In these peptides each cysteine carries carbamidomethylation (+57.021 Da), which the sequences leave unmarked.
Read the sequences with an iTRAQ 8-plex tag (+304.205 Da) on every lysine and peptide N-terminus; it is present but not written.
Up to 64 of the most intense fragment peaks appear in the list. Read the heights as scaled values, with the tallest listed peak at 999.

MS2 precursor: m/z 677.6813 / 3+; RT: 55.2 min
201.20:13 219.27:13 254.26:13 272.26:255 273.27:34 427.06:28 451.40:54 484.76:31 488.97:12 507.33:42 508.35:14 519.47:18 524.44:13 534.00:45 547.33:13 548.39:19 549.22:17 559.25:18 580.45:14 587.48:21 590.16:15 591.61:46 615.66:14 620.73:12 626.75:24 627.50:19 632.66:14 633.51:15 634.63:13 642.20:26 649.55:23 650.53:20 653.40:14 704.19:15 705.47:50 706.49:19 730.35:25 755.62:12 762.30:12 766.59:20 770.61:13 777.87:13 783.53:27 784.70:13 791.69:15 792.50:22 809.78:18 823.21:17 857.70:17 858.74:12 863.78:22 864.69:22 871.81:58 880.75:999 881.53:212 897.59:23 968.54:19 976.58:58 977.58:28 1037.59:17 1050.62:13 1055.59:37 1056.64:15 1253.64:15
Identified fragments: y2 +PR at 272.26, y6 at 766.59, y8 +PI at 976.58, b4 at 783.53, b5 +N at 897.59, b7 +AS at 1055.59, b13^2 at 880.75, b4 M+1 at 784.70, y8 M+1 at 977.58, b7 M+1 at 1056.64
Sequence: SDYINASPIIEHDPR (0.90)
Mods: only the fixed ones
Molecular formula: C82[13C]7H139N24[15N]O29
Calculated monoisotopic mass: 2030.0376 Da
Mass error: -7.6 ppm
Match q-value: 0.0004
Precursor neutral mass: 2030.022 Da
Order not fixed by the main ion series: S1-I4, A6-S7, P8-I9, I10-D13, P14-R15

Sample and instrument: Sample origin: Rattus rattus. Proteins digested, iTRAQ 8-plex labelled, pooled, fractionated by liquid chromatography (fractions each run separately), analysed by LC-MS/MS on LTQ Orbitrap Velos. The enzyme used for digestion was trypsin. Note that the data were acquired on LTQ Orbitrap Velos with CID fragmentation. Fragment tolerance: 0.5 m/z.